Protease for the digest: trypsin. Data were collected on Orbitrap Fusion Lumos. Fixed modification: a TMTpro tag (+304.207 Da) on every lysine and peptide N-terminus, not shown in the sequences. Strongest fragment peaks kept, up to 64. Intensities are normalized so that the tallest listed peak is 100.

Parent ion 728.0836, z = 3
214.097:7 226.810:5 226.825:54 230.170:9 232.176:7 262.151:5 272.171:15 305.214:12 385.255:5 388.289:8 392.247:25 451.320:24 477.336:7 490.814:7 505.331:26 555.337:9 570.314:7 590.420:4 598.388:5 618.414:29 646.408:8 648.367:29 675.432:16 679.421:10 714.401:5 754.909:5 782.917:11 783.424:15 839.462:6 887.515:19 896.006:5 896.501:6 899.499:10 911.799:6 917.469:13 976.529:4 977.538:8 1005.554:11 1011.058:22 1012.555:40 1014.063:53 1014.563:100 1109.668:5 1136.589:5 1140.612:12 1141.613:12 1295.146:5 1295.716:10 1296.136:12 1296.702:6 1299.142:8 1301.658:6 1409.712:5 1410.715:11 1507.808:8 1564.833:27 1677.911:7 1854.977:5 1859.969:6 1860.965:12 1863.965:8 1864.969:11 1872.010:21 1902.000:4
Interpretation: SLIGPDGEQ[Deamidated]YKLPR (near certain)
Modified residues: deamidation on Q9
Cleavages seen: 9 of 13
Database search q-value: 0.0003
Neutral mass: 2181.229 Da
Residues whose order the peaks leave open: P5-D6, G7-E8, Y10-K11, P13-R14
Labelled peaks: 272.17 (y2) | 305.21 (whole tag) | 385.26 (y3) | 392.25 (b1) | 477.34 (a2) | 490.81 (y5(2+)) | 505.33 (b2) | 555.34 (y6(2+)) | 590.42 (a3) | 618.41 (b3) | 648.37 (y8(2+)) | 675.43 (b4) | 782.92 (y11(2+)) | 783.42 (y11(2+) iso1) | 839.46 (y12(2+)) | 887.52 (b6) | 896.01 (y13(2+)) | 896.50 (y13(2+) iso1) | 899.50 (b11(2+)) | 1109.67 (y6) | 1295.72 (y8) | 1507.81 (y10) | 1564.83 (y11) | 1677.91 (y12)